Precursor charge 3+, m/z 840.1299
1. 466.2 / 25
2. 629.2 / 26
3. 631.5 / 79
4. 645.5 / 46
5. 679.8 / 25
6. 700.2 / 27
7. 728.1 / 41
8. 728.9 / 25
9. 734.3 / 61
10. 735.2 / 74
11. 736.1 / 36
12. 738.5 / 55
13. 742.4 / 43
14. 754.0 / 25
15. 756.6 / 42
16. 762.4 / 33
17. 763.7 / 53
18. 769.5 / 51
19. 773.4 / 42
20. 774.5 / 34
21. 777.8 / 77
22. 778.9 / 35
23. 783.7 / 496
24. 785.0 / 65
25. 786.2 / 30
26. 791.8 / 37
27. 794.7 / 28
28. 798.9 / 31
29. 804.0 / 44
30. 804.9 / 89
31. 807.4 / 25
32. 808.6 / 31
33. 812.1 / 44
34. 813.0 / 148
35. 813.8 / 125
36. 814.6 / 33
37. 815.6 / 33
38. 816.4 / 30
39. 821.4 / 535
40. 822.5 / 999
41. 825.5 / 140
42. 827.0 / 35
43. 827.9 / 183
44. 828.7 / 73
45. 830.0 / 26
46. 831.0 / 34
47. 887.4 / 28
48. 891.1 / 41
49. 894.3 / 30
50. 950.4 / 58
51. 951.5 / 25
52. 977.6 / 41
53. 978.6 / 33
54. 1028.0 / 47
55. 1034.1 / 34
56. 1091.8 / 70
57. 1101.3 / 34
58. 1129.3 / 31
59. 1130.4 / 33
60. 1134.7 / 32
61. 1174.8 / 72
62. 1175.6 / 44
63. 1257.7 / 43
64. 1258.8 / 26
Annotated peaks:
- y8, 950.4
- y18^2, 977.6
- y19^2 +I, 1034.1
- y22^3 +PLA, 783.7
- b13, 1257.7
- y8 isotope, 951.5
- b13 isotope, 1258.8
Rank 1: AVPLAIGLLHTGNPDVLVM(ox)DTLSR
Chance of being right: 90%
Runners-up: none in contention
Modifications: oxidation on M19; Calculated monoisotopic mass: 2517.3625 Da; Mass error: +2.1 ppm; Bonds covered: 5 of 23; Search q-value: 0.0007; Protein: 26S proteasome non-ATPase regulatory subunit 2 homolog (CHLRE_16g676197v5, A0A2K3CVU3); Position in protein: 676-699; Stretches of unproven order: A1-V2, P3-A5, G7-N13, P14-V16, L17-R24

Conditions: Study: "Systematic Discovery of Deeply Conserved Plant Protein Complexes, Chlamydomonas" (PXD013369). Organism(s): Chlamydomonas reinhardtii. For digestion, trypsin was used. Expect fragment mass errors of up to 0.5 m/z.